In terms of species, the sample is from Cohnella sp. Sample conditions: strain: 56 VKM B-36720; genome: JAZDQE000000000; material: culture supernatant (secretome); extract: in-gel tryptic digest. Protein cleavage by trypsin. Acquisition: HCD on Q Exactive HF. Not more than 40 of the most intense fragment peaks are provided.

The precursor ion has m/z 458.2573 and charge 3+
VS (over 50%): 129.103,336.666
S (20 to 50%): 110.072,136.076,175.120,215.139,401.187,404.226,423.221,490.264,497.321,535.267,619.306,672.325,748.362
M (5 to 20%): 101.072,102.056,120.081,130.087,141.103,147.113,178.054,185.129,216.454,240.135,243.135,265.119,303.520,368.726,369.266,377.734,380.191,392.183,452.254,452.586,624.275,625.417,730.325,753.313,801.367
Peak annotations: 175.120 y1, 490.264 y4, 619.306 y5, 369.266 b3, 497.321 b4, 625.417 b5, 377.734 b6(2+), 368.726 b6-H2O(2+), 452.254 p-H2O(3+), 452.586 p-NH3(3+), 101.072 Q immonium, 102.056 E immonium
Top hit: RLVQKEESLDR (confident)
Modified residues: none
Mass error: +2.2 ppm
Backbone bonds with an ion: 6 of 10
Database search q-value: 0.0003
Source protein: Ribonuclease Y (rny, A0ABT6TII5)
Residues whose order the peaks leave open: R1-V3, S8-D10